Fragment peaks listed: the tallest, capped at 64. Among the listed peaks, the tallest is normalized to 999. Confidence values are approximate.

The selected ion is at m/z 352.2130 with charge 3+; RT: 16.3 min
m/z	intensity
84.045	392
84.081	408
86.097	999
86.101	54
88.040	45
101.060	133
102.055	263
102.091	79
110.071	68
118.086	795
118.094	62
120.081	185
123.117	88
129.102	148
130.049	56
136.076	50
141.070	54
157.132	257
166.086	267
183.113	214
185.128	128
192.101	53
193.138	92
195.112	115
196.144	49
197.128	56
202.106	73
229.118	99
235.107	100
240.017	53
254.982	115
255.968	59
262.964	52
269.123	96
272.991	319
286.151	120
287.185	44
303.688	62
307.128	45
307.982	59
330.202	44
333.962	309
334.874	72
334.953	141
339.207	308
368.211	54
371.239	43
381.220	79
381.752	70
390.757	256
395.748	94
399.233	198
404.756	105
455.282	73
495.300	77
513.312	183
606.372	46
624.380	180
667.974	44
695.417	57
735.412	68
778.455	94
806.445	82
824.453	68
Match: ERIPKALEV
Assignment confidence: confident
Competing matches: nothing close
Modified residues: none
Elemental formula: C47H83N13O14
Bond coverage: 6 of 8
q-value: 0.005
From protein: Sterol regulatory element-binding protein 2 (SREBF2, Q12772)
Protein positions: 903-911
Species: Homo sapiens
Assigned peaks: y(1) 118.09, b(2) 286.15, b(3) 399.23, b(5) 624.38, b(6) 695.42, b(7)++ 404.76, y(2)-H2O 229.12, b(2)-NH3 269.12, b(3)-H2O 381.22, b(5)-H2O 606.37, b(5)-H2O++ 303.69, b(6)-H2O++ 339.21, b(7)-H2O++ 395.75, a(1) 102.06, a(3) 371.24, imm(E-H2O) 84.05, imm(K-NH3) 84.08, imm(L/I) 86.10

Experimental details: The specimen is from Homo sapiens. Tissue pulverised and lysed; HLA class I complexes immunopurified with W6/32 antibody on Protein G; peptides eluted in 10% acetic acid; offline RP-HPLC into 11 pooled fractions; nano LC-MS/MS on Q Exactive, label-free. Sample details: material: kidney tumour tissue; clinical group: renal cell carcinoma; extract: HLA class I immunopeptides (W6/32 immunoprecipitation); fraction: 2. The spectra come from peptides that were not subjected to protease digestion. Tandem mass spectra were obtained on Q Exactive HF.